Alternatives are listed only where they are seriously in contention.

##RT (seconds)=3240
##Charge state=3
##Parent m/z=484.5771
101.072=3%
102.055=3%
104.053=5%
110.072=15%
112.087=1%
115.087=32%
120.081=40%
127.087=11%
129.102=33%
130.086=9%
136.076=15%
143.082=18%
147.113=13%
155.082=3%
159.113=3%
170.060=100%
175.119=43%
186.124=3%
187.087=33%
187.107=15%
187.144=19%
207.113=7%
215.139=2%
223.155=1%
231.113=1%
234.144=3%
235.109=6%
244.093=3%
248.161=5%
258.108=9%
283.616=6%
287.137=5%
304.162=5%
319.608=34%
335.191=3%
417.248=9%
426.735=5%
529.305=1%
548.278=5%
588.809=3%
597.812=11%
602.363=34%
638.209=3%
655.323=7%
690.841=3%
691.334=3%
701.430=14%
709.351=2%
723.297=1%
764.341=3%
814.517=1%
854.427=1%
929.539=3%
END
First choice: AADVGADLVGKIER and a calcium ion in place of two protons (+37.947 Da), position not fixed by the fragments, 90%
From protein: Pyrophosphate-energized vacuolar membrane proton pump 1 (AVP1, P31414); Measured neutral mass: 1450.709 Da
Peaks accounted for:
102.055	Imm-E
112.087	Imm-R-NH3
115.087	a2
143.082	b2
175.119	y1
258.108	b3
287.137	y2-NH3
304.162	y2
417.248	y3
548.278	y10++
588.809	y11-H2O++
597.812	y11++
602.363	y5
638.209	b7
655.323	y12++
690.841	y13++
701.430	y6
814.517	y7

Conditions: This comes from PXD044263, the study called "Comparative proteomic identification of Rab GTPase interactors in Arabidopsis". The material is from Arabidopsis thaliana. Enzyme used for proteolysis: trypsin. MS/MS acquired on Q Exactive.